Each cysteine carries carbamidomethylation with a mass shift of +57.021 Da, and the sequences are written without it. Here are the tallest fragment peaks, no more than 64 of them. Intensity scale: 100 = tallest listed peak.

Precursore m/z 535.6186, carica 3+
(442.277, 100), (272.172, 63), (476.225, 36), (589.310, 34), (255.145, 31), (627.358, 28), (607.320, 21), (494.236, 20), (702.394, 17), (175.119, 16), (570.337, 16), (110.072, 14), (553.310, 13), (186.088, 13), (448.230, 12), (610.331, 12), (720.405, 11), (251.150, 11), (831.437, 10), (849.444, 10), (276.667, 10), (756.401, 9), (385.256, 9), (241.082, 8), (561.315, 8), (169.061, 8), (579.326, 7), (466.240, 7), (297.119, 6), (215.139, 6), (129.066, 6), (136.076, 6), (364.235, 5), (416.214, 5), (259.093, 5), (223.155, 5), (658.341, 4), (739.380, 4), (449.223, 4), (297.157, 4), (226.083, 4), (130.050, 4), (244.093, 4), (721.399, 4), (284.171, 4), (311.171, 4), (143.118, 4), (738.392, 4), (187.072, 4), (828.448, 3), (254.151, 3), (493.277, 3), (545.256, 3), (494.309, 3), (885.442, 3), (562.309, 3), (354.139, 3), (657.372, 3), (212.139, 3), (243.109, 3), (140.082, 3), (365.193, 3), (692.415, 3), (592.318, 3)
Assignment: ENLHLLEEGQGIPR
Match confidence: 0.99
Other possibilities: none
Mods: none
Elemental formula: C69H113N21O23
Calculated monoisotopic mass: 1603.8318 Da
Explained intensity: 83%
Cleavages seen: 11 of 13
Assignments:
110.07 imm. H
169.06 int EG-H2O
175.12 y1
186.09 int GQ
187.07 int EG
223.16 int LH-CO
226.08 b2-H2O
241.08 int EE-H2O
243.11 int GQG
244.09 b2
251.15 int LH
255.15 y2-NH3
259.09 int EE
272.17 y2
364.24 int LHL
365.19 int NLH
385.26 y3
442.28 y4
466.24 a4
476.23 b4-H2O
493.28 int HLLE
494.24 b4
553.31 y5-NH3
570.34 y5
579.33 a5
589.31 b5-H2O
607.32 b5
610.33 y6-NH3
627.36 y6
658.34 b12-H2O++
692.42 a6
702.39 b6-H2O
720.41 b6
739.38 y7-NH3
756.40 y7
831.44 b7-H2O
849.44 b7
885.44 y8

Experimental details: Experimental condition: run type: standard. MS/MS fragmentation: HCD. The peptides are synthetic standards.